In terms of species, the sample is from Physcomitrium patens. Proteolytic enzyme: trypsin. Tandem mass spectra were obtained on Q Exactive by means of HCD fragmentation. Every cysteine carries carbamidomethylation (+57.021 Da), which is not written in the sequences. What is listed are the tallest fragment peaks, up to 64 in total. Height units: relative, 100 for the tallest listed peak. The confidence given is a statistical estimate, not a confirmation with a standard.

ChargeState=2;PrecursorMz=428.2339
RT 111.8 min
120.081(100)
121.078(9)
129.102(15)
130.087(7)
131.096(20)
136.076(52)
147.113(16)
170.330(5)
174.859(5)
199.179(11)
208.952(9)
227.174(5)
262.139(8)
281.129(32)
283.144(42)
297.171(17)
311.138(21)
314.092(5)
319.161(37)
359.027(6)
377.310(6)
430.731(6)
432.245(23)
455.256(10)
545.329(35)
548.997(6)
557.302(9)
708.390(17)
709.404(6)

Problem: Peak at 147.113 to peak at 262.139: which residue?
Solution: Subtraction gives 115.026, which matches the residue mass of aspartate (D) (115.027).

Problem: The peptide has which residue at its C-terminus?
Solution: The residue is lysine (K).

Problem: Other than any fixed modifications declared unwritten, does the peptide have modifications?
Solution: No.

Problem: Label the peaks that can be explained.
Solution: y1+ at 147.11 | y2+ at 262.14 | y3+ at 319.16 | y4+ at 432.25 | y5+ at 545.33 | y6+ at 708.39 | b2+ at 311.14 | y1-H2O+ at 129.10 | y1-NH3+ at 130.09 | a2+ at 283.14 | int. II-CO at 199.18 | int. II at 227.17 | imm(F) at 120.08 | imm(Y) at 136.08

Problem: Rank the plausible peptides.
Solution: FYIIGDK
How sure: 0.99

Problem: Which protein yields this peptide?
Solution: Uncharacterized protein (LOC112287700, A0A7I4EYT0), residues 376 to 382.